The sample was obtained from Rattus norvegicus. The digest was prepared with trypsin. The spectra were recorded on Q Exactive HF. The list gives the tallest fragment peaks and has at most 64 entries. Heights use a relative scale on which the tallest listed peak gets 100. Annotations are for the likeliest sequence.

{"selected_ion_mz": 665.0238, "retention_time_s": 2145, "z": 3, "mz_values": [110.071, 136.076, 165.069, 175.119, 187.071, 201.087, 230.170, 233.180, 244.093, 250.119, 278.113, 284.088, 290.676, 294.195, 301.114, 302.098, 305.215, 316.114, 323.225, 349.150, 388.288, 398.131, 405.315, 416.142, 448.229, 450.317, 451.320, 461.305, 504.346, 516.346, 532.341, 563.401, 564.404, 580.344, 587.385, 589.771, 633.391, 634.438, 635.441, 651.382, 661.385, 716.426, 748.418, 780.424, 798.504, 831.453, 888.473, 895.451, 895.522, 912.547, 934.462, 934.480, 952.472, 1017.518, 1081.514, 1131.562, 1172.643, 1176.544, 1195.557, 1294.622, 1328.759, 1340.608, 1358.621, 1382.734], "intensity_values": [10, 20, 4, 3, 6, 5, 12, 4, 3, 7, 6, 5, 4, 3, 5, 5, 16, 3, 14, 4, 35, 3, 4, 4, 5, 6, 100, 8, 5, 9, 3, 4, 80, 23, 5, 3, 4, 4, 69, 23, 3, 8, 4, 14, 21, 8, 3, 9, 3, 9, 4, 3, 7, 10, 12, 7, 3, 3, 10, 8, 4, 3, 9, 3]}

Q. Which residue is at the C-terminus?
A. The residue is lysine (K).

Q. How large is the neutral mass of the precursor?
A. Multiplying (m/z − 1.00728) by 3 gives a neutral mass of 1992.050 Da.

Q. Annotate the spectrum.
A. 451.320 = y1+, 564.404 = y2+, 635.441 = y3+, 798.504 = y4+, 912.547 = y5+, 580.344 = b2+, 290.676 = b2++, 651.382 = b3+, 780.424 = b4+, 895.451 = b5+, 448.229 = b5++, 952.472 = b6+, 1081.514 = b7+, 1195.557 = b8+, 1358.621 = b9+, 895.522 = y5-NH3+, 516.346 = b2-CH4SO+, 587.385 = b3-CH4SO+, 716.426 = b4-CH4SO+, 831.453 = b5-CH4SO+, 888.473 = b6-CH4SO+, 934.462 = b6-H2O+, 1017.518 = b7-CH4SO+, 1131.562 = b8-CH4SO+, 589.771 = b8-NH3++, 1294.622 = b9-CH4SO+, 1340.608 = b9-H2O+, 187.071 = internal-GE, 201.087 = internal-AE, 244.093 = internal-EN, 250.119 = internal-NY-CO, 278.113 = internal-NY, 284.088 = internal-EDG-H2O, 301.114 = internal-GEN, 302.098 = internal-EDG, 316.114 = internal-AED, 349.150 = internal-NYA, 416.142 = internal-DGEN, 504.346 = internal-K[TMTpro]A, 633.391 = internal-K[TMTpro]AE, 748.418 = internal-K[TMTpro]AED, 136.076 = imm. Y, 305.215 = tag ion

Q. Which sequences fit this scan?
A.
1. M[Oxidation]K[TMTpro]AEDGENYAIK[TMTpro], probability 0.99